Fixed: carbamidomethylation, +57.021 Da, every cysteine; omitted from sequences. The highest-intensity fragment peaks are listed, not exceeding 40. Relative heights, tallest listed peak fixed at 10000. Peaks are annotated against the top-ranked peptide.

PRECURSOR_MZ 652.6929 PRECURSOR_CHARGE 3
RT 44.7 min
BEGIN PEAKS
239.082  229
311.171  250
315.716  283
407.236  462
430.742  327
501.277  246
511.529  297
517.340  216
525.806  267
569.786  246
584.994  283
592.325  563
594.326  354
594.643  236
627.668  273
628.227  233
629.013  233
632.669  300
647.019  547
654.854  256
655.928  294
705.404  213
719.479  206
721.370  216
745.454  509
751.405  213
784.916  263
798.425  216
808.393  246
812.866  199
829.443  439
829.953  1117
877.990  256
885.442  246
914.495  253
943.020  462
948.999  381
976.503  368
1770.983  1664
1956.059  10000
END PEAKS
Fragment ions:
| m/z | ion |
|---|---|
| 517.340 | y4 |
| 315.716 | y5^2 |
| 745.454 | y6 |
| 430.742 | y7^2 |
| 569.786 | y9^2 |
| 751.405 | y12^2 |
| 829.443 | y14^2 |
| 1770.983 | y15 |
| 943.020 | y16^2 |
| 629.013 | y16^3 |
| 592.325 | b6 |
| 705.404 | b7 |
| 647.019 | precursor-NH3^3 |
| 1956.059 | precursor |
| 407.236 | int IGVH |
Sequences that fit:
1. ANIGVHIIYDDDIKNKK | 0.50
2. ANIGVHLIYDDDIKNKK | 0.50
I/L variants: identical fragment masses.

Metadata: Taxon: Flavobacterium johnsoniae. Sample conditions: medium: CYE medium. The digest was prepared with trypsin. Recorded on timsTOF Pro.